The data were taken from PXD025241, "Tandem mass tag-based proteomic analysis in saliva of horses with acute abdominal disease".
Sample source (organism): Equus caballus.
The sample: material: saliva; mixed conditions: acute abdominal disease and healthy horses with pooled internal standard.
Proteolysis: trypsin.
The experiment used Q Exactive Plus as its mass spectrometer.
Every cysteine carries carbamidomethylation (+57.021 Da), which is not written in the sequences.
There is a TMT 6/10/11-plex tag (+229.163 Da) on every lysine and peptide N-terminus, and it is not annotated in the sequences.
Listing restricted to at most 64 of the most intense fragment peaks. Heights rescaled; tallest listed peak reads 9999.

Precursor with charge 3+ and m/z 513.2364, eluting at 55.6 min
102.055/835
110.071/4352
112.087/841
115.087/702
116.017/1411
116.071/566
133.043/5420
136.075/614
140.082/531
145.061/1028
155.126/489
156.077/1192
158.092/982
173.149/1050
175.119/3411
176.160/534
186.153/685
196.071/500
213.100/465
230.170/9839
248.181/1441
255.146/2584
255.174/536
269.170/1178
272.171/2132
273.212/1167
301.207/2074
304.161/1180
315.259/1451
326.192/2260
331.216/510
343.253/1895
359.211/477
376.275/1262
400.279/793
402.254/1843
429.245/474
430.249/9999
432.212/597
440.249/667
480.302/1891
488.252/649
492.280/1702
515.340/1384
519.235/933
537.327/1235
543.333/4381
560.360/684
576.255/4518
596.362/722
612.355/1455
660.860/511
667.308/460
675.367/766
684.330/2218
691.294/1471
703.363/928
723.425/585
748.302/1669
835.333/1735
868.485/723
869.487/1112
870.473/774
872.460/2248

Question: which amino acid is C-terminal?
Arginine (R).

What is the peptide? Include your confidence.
AELCSGDGSCPR [near certain]

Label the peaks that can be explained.
immonium E = 102.055, immonium R-NH3 = 112.087, immonium C(cam) = 133.043, y1-NH3 = 158.092, y1 = 175.119, whole tag = 230.170, y2-NH3 = 255.146, y2 = 272.171, a1 = 273.212, b1 = 301.207, a2 = 402.254, b2 = 430.249, a3 = 515.340, y4 = 519.235, b3 = 543.333, y5 = 576.255, a4 = 675.367, b4 = 703.363, y7 = 748.302, y8 = 835.333

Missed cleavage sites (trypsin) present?
No site was missed.